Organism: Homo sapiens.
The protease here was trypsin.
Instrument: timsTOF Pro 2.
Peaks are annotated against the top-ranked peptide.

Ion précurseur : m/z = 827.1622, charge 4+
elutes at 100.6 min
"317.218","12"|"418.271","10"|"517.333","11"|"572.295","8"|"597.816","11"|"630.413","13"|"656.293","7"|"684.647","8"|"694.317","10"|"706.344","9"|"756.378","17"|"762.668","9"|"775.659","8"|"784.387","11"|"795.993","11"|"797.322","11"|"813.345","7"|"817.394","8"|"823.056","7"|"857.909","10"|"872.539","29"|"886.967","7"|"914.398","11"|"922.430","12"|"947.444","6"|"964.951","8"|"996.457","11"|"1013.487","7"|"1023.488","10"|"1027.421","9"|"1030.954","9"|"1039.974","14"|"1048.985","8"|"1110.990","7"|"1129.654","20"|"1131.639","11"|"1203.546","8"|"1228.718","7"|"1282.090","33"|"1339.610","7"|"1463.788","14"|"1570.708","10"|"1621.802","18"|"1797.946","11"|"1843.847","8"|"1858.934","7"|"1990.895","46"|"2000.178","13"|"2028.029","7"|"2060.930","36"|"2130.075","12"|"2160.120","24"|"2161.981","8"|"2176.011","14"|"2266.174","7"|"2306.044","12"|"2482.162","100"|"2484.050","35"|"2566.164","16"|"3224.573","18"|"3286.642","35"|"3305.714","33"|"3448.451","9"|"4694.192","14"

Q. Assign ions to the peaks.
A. y3 +GIK at 317.218, y4 +T at 418.271, y5 +V at 517.333, y6 +L at 630.413, y8 +EI at 872.539, y10 +EQ at 1129.654, y11 +V at 1228.718, b11++ at 597.816, b14++ +PEF at 784.387, b15++ +M(ox) at 857.909, b16 +E at 1843.847, b16++ at 922.430, b17 +M(ox) at 1990.895, b20 +SVE at 2306.044, b22++ +QE at 1282.090, b18-NH3 at 2060.930, b18-NH3++ at 1030.954

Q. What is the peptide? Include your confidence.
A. TKQFAPIHAEAPEFM(ox)EM(ox)SVEQEILVTGIK
Reliability: firm
Lower-ranked matches: -

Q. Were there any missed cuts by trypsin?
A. 1 missed, following K2.